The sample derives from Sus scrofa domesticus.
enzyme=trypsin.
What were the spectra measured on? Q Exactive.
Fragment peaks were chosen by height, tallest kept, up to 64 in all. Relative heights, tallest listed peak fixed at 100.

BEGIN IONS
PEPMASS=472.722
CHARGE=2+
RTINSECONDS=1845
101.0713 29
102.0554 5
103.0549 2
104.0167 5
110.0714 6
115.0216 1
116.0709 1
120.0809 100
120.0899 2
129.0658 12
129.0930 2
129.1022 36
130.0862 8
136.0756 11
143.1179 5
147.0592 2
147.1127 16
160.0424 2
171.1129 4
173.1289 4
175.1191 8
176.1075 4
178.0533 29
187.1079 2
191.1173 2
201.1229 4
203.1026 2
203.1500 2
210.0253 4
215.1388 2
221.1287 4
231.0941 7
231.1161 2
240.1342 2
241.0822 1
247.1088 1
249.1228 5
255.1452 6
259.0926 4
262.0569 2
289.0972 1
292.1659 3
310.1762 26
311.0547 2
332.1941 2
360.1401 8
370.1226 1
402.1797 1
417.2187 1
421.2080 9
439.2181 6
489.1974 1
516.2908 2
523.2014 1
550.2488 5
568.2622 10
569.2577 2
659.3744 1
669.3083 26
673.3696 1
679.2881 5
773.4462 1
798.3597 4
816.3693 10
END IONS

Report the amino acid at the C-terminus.
K, lysine.

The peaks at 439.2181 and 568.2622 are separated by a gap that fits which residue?
The gap amounts to 129.0441; the matching residue is glutamate (E) at residue mass 129.0426.

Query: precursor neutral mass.
First m/z − 1.00728, then × 2: 943.429 Da.

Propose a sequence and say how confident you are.
GAFTEEYK 0.99

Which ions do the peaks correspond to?
Imm-F 120.0809
y1-H2O 129.1022
a2 101.0713
y2 310.1762
y5 669.3083
y1 147.1127
b2 129.0658
Imm-Y 136.0756
y6 816.3693
y4 568.2622
y3-H2O 421.2080
TEE internal 360.1401
y1-NH3 130.0862
y3 439.2181
y4-H2O 550.2488
Imm-E 102.0554
FT internal 249.1228
FT-CO internal 221.1287
y6-H2O 798.3597
EE internal 259.0926
y2-H2O 292.1659
TEEY internal 523.2014
EE-H2O internal 241.0822

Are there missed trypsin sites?
There are none.

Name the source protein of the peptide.
2',3'-cyclic-nucleotide 3'-phosphodiesterase (CNP, A0A4X1U7M1), residues 95 to 102; the same sequence is also encoded elsewhere (other genes: 3).

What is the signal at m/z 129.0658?
m/z 129.0658 is due to b2, that is, the first 2 residues (GA), charge 1+.